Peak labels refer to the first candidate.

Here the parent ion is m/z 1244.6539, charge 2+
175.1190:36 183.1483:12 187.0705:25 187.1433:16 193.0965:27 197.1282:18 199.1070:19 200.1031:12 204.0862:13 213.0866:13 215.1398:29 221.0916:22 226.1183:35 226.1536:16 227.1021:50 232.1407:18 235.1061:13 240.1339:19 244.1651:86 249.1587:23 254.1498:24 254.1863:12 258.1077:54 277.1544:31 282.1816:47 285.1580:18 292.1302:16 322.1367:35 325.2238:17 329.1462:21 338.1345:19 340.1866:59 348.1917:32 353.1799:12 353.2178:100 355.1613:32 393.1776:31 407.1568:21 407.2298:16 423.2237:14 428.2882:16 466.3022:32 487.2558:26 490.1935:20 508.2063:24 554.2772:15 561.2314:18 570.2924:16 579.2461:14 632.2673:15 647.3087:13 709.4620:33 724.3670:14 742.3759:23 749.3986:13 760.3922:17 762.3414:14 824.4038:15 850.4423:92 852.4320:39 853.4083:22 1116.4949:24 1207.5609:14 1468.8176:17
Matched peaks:
187.1433: a2
197.1282: b2-18
215.1398: b2
226.1536: y2-18
244.1651: y2
254.1498: b3-18
428.2882: y4
709.4620: y7
Putative IDs: {"ITGYADAAQEPELFTTAPAIAIPK": "60%", "another sequence or form": "40%"}

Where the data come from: Digestion enzyme: trypsin. Spectra were acquired by HCD fragmentation.